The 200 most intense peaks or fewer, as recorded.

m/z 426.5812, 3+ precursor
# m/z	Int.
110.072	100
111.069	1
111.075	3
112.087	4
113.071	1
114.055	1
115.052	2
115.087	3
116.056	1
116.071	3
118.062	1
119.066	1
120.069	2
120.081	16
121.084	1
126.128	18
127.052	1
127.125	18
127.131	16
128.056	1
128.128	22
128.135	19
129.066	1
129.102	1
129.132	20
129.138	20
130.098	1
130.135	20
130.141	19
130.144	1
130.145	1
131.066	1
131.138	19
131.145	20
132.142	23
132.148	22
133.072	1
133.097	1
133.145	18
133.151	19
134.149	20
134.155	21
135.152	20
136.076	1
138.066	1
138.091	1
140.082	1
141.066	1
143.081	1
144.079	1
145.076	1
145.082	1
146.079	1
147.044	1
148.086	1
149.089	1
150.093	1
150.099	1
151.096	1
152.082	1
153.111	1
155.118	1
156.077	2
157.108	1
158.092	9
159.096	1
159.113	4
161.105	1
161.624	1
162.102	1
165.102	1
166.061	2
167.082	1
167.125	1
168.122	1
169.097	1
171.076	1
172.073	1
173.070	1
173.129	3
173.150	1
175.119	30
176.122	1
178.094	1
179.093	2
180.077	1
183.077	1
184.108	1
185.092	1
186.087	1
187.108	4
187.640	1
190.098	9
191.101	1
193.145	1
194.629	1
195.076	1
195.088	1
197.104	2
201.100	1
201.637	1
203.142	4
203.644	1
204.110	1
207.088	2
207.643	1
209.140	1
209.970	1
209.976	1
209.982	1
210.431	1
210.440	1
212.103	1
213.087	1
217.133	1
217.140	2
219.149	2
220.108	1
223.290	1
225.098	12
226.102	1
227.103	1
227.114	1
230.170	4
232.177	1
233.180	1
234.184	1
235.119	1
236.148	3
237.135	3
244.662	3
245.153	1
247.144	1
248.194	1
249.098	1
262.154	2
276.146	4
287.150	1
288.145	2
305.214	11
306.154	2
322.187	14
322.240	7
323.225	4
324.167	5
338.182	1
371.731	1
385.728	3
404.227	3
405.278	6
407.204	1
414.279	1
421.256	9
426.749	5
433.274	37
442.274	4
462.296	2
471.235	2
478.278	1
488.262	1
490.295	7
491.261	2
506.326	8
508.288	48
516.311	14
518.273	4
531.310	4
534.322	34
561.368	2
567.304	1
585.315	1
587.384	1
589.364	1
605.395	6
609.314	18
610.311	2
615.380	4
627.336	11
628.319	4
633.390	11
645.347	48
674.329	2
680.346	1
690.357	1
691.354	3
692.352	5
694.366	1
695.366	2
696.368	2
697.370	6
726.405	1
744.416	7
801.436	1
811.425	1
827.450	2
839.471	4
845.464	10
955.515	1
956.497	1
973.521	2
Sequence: [TMTpro]-QTVHSVFR (near certain)
Modified residues: a TMTpro tag on the N-terminus; Elemental formula: C51[13C]7H93N15[15N]2O15; Theoretical neutral mass: 1276.7213 Da; Precursor mass error: +0.4 ppm; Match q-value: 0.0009; Source protein: ATP-binding cassette sub-family D member 3 (ABCD3, P28288); Residues: 290-297; Species: Homo sapiens; Order not fixed by the main ion series: none
Assignments: 110.072 is immonium H, 111.075 is immonium H isotope, 112.087 is immonium R-17, 120.081 is immonium F, 121.084 is immonium F isotope, 126.128 is tag reporter, 127.125 is tag reporter, 127.131 is tag reporter, 128.128 is tag reporter, 128.135 is tag reporter, 129.132 is tag reporter, 129.138 is tag reporter, 130.135 is tag reporter, 130.141 is tag reporter, 130.144 is tag reporter, 130.145 is tag reporter, 131.138 is tag reporter, 131.145 is tag reporter, 132.142 is tag reporter, 132.148 is tag reporter, 133.145 is tag reporter, 133.151 is tag reporter, 134.149 is tag reporter, 134.155 is tag reporter, 135.152 is tag reporter, 157.108 is y1-18, 158.092 is y1-17, 159.096 is y1-17 isotope, 159.113 is int. SV-28, 169.097 is int. SV-18, 175.119 is y1, 176.122 is y1 isotope, 187.108 is int. SV, 197.104 is int. HS-28, 207.088 is int. HS-18, 209.140 is int. VH-28, 219.149 is int. VF-28, 225.098 is int. HS, 226.102 is int. HS isotope, 237.135 is int. VH, 247.144 is int. VF, 305.214 is cleaved tag, 306.154 is int. VHS-18, 322.187 is y2, 324.167 is int. VHS, 338.182 is int. TVH, 385.728 is b4^2+, 404.227 is y3-17, 405.278 is a1, 421.256 is y3, 433.274 is b1, 471.235 is int. HSVF, 491.261 is y4-17, 506.326 is a2, 508.288 is y4, 516.311 is b2-18, 534.322 is b2, 605.395 is a3, 615.380 is b3-18, 627.336 is y5-18, 628.319 is y5-17, 633.390 is b3, 645.347 is y5, 726.405 is y6-18, 744.416 is y6, 827.450 is y7-18, 839.471 is b5-18, 845.464 is y7

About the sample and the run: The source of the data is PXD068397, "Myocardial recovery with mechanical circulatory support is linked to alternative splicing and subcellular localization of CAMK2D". Taxonomy: Homo sapiens. For digestion, trypsin was used. What were the spectra measured on? Q Exactive HF-X. Processing: isotope clusters collapsed and converted to charge 1; other peaks left as measured.